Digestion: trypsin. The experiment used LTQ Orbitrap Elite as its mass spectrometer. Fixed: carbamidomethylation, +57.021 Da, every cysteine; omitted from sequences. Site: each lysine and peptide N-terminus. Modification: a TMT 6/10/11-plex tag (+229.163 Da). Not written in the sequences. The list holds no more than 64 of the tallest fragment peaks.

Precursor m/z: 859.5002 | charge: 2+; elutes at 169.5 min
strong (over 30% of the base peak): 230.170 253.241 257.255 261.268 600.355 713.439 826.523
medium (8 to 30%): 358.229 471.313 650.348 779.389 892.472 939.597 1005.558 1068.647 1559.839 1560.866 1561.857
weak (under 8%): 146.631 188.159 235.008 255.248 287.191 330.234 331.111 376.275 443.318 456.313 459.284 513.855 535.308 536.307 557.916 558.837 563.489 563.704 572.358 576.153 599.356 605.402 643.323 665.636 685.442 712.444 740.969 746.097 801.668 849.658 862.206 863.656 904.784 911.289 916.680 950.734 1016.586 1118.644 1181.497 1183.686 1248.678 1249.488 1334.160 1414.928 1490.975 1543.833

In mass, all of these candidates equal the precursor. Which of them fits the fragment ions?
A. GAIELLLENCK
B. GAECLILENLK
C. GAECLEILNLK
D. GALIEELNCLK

Best fit: A
The counts of b and y ions that match are 15 for A, 3 for B, 3 for C and 6 for D.

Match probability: 0.99
Fragment ions: y1 376.275, y2 536.307, y3 650.348, y4 779.389, y5 892.472, y6 1005.558, y7 1118.644, b1 287.191, b2 358.229, b3 471.313, b4 600.355, b5 713.439, b6 826.523, b7 939.597, b8 1068.647, a2 330.234, a3 443.318, a4 572.358, a5 685.442, tag ion 230.170